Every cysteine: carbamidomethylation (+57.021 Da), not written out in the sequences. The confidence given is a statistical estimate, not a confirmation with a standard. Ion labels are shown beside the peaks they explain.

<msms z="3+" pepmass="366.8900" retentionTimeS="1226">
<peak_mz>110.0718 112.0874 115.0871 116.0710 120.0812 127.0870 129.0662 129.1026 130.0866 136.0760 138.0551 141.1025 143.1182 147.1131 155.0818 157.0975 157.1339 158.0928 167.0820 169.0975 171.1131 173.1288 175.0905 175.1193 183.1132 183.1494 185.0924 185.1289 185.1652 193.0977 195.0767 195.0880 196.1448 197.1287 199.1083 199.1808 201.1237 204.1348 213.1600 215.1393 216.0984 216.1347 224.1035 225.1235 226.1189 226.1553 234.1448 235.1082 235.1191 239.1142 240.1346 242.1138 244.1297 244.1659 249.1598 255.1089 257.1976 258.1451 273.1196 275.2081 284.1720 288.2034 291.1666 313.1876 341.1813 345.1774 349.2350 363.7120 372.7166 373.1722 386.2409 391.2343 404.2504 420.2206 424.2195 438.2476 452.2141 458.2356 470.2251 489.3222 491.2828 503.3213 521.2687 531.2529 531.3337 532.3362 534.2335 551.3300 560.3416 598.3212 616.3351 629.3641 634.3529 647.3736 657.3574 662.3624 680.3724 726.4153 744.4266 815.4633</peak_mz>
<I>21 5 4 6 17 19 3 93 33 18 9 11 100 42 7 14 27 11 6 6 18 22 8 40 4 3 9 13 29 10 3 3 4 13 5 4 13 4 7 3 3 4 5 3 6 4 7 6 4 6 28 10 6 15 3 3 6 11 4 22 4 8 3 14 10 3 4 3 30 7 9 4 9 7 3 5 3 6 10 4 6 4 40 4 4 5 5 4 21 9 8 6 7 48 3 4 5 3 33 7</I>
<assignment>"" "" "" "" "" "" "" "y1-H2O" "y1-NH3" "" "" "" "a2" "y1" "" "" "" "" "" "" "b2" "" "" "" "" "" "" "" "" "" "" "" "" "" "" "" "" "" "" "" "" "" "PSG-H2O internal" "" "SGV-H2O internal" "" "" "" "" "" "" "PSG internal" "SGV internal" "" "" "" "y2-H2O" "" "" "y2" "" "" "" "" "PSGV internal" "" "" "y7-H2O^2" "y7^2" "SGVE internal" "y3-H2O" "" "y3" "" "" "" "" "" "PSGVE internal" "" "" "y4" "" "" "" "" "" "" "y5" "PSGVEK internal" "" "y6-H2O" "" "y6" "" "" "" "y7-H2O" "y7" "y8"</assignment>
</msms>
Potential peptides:
  AVIAPSGVEKK - 99%
Elemental formula: C49H87N13O15; Precursor mass error: +3.4 ppm; Explained intensity: 46%; Backbone bonds with an ion: 9 of 10; Residues whose order the peaks leave open: A1-V2

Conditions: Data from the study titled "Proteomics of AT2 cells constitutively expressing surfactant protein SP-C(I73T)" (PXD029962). Sample origin: Mus musculus. The peptides come from proteins digested with trypsin. Spectra were acquired by HCD fragmentation; the instrument was Q Exactive HF.